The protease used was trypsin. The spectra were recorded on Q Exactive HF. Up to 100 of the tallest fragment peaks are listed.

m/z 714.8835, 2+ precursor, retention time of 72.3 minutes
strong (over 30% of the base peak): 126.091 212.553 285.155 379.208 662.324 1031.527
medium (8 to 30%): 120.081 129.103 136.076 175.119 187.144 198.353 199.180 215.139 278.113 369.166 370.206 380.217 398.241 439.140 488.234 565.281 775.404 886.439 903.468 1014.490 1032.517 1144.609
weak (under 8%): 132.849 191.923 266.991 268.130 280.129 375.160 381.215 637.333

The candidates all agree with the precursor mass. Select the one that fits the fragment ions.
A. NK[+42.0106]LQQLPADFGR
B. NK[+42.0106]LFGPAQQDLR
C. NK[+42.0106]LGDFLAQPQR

Selected: A, NK[+42.0106]LQQLPADFGR. Matches (b and y ions) = 9 for A, 5 for B and 5 for C.

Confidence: 95%
Identified fragments: 285.16 (b2) | 662.32 (y6) | 126.09 (immonium K(ac)-17) | 379.21 (y3) | 1031.53 (y9) | 1144.61 (y10) | 398.24 (b3) | 903.47 (y8) | 775.40 (y7) | 886.44 (y8-17) | 120.08 (immonium F) | 1014.49 (y9-17) | 175.12 (y1) | 370.21 (internal-LQQ) | 268.13 (b2-17) | 381.22 (b3-17) | 637.33 (b5-17)